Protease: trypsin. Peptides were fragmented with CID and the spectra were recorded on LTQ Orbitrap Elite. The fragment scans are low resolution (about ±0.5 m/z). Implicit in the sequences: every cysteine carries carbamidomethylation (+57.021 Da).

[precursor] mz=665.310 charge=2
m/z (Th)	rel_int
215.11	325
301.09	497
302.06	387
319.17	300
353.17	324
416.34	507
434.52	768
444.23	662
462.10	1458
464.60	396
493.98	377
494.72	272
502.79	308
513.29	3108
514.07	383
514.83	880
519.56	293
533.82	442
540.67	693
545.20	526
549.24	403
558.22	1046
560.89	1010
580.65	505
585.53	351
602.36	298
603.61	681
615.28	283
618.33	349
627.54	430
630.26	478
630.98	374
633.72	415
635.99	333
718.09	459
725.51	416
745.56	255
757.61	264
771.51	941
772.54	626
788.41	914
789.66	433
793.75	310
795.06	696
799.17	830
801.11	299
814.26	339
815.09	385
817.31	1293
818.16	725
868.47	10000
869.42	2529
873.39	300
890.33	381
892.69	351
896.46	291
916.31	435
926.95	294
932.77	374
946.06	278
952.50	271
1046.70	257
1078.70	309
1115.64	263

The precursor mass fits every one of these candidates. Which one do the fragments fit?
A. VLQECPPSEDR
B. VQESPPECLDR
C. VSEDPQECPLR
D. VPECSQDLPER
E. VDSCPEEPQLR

E fits best. Count the b and y ions that match: 5 for A, 4 for B, 2 for C, 4 for D and 13 for E.

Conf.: 90%
Interpreted peaks:
mz,ion
215.11,b2
416.34,y3
444.23,b4-H2O
462.10,b4
513.29,y4
514.83,y8(2+)
558.22,y9(2+)
771.51,y6
799.17,b7-H2O
817.31,b7
818.16,b7 13C
868.47,y7
869.42,y7 13C